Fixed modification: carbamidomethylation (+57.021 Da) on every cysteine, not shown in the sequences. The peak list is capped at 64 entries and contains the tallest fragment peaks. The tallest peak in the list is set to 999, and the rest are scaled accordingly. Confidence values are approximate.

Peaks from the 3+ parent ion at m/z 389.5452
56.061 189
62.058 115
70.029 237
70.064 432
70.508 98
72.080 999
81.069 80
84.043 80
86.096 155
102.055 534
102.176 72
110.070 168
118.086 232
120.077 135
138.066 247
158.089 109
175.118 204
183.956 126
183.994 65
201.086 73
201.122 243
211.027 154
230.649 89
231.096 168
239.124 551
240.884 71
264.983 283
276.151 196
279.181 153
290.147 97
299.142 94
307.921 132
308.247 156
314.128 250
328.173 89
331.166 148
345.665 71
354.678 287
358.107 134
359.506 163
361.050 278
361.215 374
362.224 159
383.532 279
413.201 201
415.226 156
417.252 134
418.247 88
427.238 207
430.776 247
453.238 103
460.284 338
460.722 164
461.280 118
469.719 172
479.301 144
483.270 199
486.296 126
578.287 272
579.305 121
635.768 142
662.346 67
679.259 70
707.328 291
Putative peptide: PIHETEVSVR
Probability: 0.95
Molecular formula: C50H83N15O17 | Theoretical neutral mass: 1165.6091 Da | Explained intensity: 40% | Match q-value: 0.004 | Source protein: Photosynthetic protein synthase I (HFX_1248, I3R401) | Protein's organism: Haloferax mediterranei | Stretches of unproven order: P1-E4, S8-V9
Assigned peaks: 70.064 = P immonium | 72.080 = V immonium | 84.043 = E-H2O immonium | 86.096 = L/I immonium | 102.055 = E immonium | 110.070 = H immonium | 158.089 = y1-NH3 | 175.118 = y1 | 230.649 = y4 2+ | 239.124 = b4 2+ | 361.215 = y3 | 383.532 = parent-H2O 3+ | 460.284 = y4 | 578.287 = b5 | 707.328 = b6

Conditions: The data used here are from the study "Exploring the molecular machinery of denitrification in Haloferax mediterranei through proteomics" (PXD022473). The biological material was derived from Haloferax mediterranei ATCC 33500. Sample details: strain: R-4 (ATCC 33500); material: membrane fraction (detergent micelles); genotype: wild type; treatment: anaerobic with 50 mM nitrate (denitrifying); time: 6 days anaerobic incubation; medium: 20% salt water with 0.5% yeast extract; extract: Triton X-100 solubilised membrane proteins; method: reversed-phase peptide LC, positive ESI QTOF, Auto MS/MS. Digested with trypsin. Fragmentation method: CID.